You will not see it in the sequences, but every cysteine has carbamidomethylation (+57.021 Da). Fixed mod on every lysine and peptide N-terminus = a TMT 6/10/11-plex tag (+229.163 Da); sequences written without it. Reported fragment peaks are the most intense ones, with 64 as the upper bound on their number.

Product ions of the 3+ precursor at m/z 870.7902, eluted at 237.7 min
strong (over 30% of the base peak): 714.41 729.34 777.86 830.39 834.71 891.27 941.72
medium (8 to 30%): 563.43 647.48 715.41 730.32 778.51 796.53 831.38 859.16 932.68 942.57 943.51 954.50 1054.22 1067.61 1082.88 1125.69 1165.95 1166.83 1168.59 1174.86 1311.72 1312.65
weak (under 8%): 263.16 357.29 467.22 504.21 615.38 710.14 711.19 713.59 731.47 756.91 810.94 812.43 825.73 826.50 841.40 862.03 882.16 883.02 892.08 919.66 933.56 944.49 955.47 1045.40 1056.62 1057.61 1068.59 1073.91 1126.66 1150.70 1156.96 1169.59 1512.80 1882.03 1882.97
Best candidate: QQEVPSNLSVNELLTPQGPSPF - strong, 90%
PTMs: only the fixed ones | Calculated mass: 2609.3540 Da | Error: -2.0 ppm | Intensity explained: 74% | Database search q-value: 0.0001 | Source protein: Serine/threonine-protein kinase A-Raf (Araf, P14056) | Protein's organism: Rattus norvegicus | Neutral mass: 2609.349 Da | Order taken from the database: Q1-E3, P5-L8, S9-V10, P16-Q17, P19-S20, P21-F22
Explained peaks: 263.16 y2 | 504.21 y5 | 563.43 b8²⁺ | 615.38 b3 | 713.59 b11²⁺ | 714.41 b4 | 715.41 b4 M+1 | 729.34 y7 | 730.32 y7 M+1 | 777.86 b12²⁺ | 812.43 y8-H2O | 830.39 y8 | 831.38 y8 M+1 | 834.71 b13²⁺ | 882.16 b14-H2O²⁺ | 891.27 b14²⁺ | 932.68 b15-H2O²⁺ | 941.72 b15²⁺ | 943.51 y9 | 944.49 y9 M+1 | 1054.22 b17²⁺ | 1056.62 y10 | 1082.88 b18²⁺ | 1125.69 b8 | 1126.66 b8 M+1 | 1168.59 y11-NH3 | 1169.59 y11-NH3 M+1 | 1174.86 b20²⁺ | 1311.72 b10 | 1312.65 b10 M+1 | 1882.03 b15 | 1882.97 b15 M+1

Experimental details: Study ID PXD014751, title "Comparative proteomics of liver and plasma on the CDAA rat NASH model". The sample was taken from Rattus norvegicus. Rats were fed a choline-deficient L-amino acid-defined (CDAA) diet with cholesterol to induce NASH or a choline-supplemented (CSAA) control diet, and liver and plasma were profiled by TMT proteomics at 12 weeks to find fibrosis-predictive plasma biomarkers. Healthy and diseased animals were distributed equally across TMT plexes, and the results were integrated with liver RNA-Seq and histology. Recorded for this sample: strain: Han Wistar (RjHan:WI); time: 12 weeks on diet; diet: CDAA and CSAA animals mixed in one TMT plex. Enzyme: trypsin. Fragmentation by CID; spectra measured on Orbitrap Fusion Lumos. Low-resolution MS/MS; allow 0.5 m/z on fragment masses.